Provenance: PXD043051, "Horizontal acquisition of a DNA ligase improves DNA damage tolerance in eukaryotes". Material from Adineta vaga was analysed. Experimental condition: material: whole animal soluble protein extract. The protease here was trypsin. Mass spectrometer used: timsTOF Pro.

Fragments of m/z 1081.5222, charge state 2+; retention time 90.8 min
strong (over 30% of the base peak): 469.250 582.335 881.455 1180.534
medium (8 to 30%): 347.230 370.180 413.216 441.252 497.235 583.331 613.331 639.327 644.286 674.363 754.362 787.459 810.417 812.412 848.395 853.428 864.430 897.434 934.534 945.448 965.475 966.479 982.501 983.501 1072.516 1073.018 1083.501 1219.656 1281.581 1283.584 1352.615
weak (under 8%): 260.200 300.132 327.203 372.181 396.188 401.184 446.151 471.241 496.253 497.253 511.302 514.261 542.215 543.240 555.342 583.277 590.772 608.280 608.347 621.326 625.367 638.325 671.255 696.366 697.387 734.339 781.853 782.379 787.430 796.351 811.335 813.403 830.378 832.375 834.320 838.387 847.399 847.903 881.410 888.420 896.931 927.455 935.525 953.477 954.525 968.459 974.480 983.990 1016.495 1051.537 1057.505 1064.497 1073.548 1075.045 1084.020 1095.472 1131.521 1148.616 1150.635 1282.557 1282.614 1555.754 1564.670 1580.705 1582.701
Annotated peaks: 260.200 -> y2, 347.230 -> y3, 639.327 -> y5, 754.362 -> y6, 853.428 -> y7, 968.459 -> y8, 1180.534 -> y10, 590.772 -> y10²⁺, 1281.581 -> y11, 1352.615 -> y12, 1580.705 -> y14, 847.399 -> y15²⁺, 896.931 -> y16²⁺, 953.477 -> y17²⁺, 370.180 -> b3, 469.250 -> b4, 582.335 -> b5, 696.366 -> b6, 810.417 -> b7, 881.455 -> b8, 982.501 -> b9, 621.326 -> y5-H2O, 781.853 -> y14-H2O²⁺, 838.387 -> y15-H2O²⁺, 888.420 -> y16-NH3²⁺, 864.430 -> b8-NH3, 965.475 -> b9-NH3, 441.252 -> a4, 1072.516 -> precursor-H2O²⁺, 1073.018 -> precursor-NH3²⁺, 300.132 -> internal NNA, 327.203 -> internal VIN, 413.216 -> internal INNA, 671.255 -> internal PDDVDE, 847.903 -> y15²⁺ isotope, 966.479 -> b9-NH3 isotope, 983.501 -> b9 isotope
Shortlist:
1. C(pyrocam)ILVINNATPDDVDEYSIK	moderate